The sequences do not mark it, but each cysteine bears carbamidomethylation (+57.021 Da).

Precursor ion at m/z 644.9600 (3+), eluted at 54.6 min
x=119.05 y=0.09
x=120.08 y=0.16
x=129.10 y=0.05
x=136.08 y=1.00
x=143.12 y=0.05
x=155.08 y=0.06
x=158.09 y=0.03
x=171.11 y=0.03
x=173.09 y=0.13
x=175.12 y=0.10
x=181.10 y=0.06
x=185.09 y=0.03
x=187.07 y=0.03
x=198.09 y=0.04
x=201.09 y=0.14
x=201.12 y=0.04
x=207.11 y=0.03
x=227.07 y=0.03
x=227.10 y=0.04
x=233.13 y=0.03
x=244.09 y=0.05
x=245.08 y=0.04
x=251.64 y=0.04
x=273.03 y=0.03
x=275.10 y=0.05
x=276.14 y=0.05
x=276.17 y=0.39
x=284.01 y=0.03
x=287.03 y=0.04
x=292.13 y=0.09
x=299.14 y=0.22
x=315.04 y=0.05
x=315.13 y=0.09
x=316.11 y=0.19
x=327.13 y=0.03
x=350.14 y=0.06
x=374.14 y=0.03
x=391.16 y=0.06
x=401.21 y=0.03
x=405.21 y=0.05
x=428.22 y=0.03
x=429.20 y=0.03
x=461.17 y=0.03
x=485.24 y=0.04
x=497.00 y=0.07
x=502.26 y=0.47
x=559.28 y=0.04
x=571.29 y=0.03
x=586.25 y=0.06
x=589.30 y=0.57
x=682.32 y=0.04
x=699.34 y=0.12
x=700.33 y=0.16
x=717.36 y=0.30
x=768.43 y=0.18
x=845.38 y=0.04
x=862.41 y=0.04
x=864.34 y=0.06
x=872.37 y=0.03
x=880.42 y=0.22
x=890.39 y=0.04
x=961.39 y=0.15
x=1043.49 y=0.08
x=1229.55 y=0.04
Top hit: AEDLFQDAYYQSPETR
Reliability: 99%
Elemental formula: C85H121N21O31
Monoisotopic mass: 1931.8537 Da
Mass error: +2.3 ppm
Bond coverage: 12 of 15
From protein: Probable bifunctional dTTP/UTP pyrophosphatase/methyltransferase protein (ASMTL, O95671)
Position in protein: 410-425
Organism: Homo sapiens
Neutral mass: 1931.858 Da
Fragment assignments: 175.12 y1, 276.17 y2, 405.21 y3, 502.26 y4, 251.64 y4++, 589.30 y5, 717.36 y6, 880.42 y7, 1043.49 y8, 1229.55 y10, 201.09 b2, 316.11 b3, 429.20 b4, 890.39 b8, 158.09 y1-NH3, 485.24 y4-NH3, 571.29 y5-H2O, 699.34 y6-H2O, 700.33 y6-NH3, 862.41 y7-H2O, 872.37 b8-H2O, 173.09 a2, 401.21 a4, 185.09 int. SP, 187.07 int. DA, 227.07 int. ED-H2O, 227.10 int. PE, 244.09 int. QD, 245.08 int. ED, 276.14 int. FQ, 292.13 int. YQ, 299.14 int. YY-CO, 315.13 int. QDA, 327.13 int. YY, 350.14 int. DAY, 391.16 int. FQD, 120.08 imm(F), 136.08 imm(Y)

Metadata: Species of origin: Homo sapiens. The peptides come from proteins digested with trypsin. The experiment used HCD for fragmentation.